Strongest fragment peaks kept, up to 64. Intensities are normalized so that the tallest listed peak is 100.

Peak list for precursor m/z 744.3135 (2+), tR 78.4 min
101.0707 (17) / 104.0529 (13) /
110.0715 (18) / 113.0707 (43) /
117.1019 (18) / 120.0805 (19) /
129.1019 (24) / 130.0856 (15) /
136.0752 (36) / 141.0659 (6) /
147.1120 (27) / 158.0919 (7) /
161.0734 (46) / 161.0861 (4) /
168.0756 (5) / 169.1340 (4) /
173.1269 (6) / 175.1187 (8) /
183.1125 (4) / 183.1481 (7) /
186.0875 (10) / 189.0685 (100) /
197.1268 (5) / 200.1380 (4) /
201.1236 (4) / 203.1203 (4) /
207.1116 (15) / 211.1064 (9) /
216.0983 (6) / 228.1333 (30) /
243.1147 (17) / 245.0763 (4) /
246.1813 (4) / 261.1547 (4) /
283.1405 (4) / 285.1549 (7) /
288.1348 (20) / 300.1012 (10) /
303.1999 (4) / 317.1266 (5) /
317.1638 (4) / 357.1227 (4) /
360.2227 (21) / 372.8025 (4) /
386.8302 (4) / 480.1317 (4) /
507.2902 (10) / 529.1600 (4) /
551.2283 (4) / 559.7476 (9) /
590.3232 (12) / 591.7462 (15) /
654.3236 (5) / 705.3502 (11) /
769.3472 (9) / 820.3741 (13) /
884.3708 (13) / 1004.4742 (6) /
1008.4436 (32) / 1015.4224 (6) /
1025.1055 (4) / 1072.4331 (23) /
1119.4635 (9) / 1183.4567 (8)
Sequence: GMVQGMDDM(ox)FGGVK
Reliability: fairly confident
Modified residues: oxidation on M9 | Calculated monoisotopic mass: 1486.6255 Da | Intensity explained: 64% | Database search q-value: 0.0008 | Measured neutral mass: 1486.612 Da | Order not shown by the fragments: G1-M2
Explained peaks: 101.0707 = Q immonium; 104.0529 = M immonium; 120.0805 = F immonium; 129.1019 = y1-H2O+; 130.0856 = y1-NH3+; 147.1120 = y1+; 158.0919 = int. QG-CO; 161.0734 = a2+; 186.0875 = int. QG; 189.0685 = b2+; 200.1380 = int. VQ-CO; 228.1333 = int. VQ; 246.1813 = y2+; 285.1549 = int. VQG; 288.1348 = b3+; 303.1999 = y3+; 317.1266 = int. QGM; 360.2227 = y4+; 507.2902 = y5+; 590.3232 = y6-CH4SO+; 591.7462 = y11-H2O++; 654.3236 = y6+; 705.3502 = y7-CH4SO+; 769.3472 = y7+; 820.3741 = y8-CH4SO+; 884.3708 = y8+; 1008.4436 = y10-CH4SO+; 1015.4224 = y9+; 1072.4331 = y10+; 1183.4567 = y11-NH3+

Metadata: Peptides were generated by digestion with trypsin. Peptides were fragmented with HCD and the spectra were recorded on Q Exactive.